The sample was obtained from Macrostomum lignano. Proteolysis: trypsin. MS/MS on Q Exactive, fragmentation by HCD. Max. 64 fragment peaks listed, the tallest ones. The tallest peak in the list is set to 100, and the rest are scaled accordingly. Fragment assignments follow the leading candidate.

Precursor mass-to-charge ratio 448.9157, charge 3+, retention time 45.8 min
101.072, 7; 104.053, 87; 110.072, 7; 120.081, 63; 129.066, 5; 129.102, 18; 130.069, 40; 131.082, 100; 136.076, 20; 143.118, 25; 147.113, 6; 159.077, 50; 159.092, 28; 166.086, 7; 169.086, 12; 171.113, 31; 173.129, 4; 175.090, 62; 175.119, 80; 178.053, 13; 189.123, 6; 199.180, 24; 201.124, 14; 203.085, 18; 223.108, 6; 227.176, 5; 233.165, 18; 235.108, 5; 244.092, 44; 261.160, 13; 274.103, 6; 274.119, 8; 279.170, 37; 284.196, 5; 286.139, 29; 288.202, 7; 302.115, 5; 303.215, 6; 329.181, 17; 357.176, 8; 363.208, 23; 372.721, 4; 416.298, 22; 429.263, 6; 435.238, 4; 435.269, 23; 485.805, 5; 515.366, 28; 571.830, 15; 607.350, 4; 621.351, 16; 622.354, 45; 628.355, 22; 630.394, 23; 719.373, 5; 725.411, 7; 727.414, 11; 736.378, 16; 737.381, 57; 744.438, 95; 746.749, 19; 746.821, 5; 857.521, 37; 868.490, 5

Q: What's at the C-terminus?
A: It is arginine (R).

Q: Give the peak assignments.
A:
104.053 immonium M
175.090 a2
175.119 y1
203.085 b2
244.092 internal AGD
286.139 internal GDL
303.215 y2
357.176 internal AGDL
372.721 y6(2+)
416.298 y3
429.263 y7(2+)
485.805 y8(2+)
515.366 y4
571.830 y10(2+)
607.350 y11(2+)
630.394 y5
727.414 y6-17
744.438 y6
857.521 y7

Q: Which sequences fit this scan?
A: MAGDLINDVLKR (high, 99%)